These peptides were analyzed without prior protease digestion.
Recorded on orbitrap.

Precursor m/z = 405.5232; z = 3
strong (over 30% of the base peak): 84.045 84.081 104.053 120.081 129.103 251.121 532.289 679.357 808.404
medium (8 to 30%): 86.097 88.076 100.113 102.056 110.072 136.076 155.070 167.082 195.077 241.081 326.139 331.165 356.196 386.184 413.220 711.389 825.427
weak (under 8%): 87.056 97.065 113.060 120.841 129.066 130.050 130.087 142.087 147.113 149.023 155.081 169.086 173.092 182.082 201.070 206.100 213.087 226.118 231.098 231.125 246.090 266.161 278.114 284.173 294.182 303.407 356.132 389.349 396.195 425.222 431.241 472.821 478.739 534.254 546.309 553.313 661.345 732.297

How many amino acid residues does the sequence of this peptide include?
Its length is 10 residues.

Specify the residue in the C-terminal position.
Phenylalanine, i.e. F.

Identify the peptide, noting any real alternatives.
EEMNGTKMKF
Estimated probability: 99%

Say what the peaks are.
84.045: immonium E-H2O, 84.081: immonium K-NH3, 87.056: immonium N, 102.056: a1+, 104.053: immonium M, 120.081: immonium F, 231.098: a2+, 241.081: b2-H2O+, 294.182: y2+, 356.196: y6++, 413.220: y7++, 425.222: y3+, 478.739: y8++, 534.254: y9-H2O++, 553.313: y4+, 711.389: y6+, 808.404: y7-NH3+, 825.427: y7+

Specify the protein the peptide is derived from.
Protein TASOR (TASOR, Q9UK61), residues 643 to 652.

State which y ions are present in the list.
y2, y3, y4, y6, y7 and y8.

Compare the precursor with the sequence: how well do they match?
The calculated m/z is 405.5230, so the error is +0.5 ppm.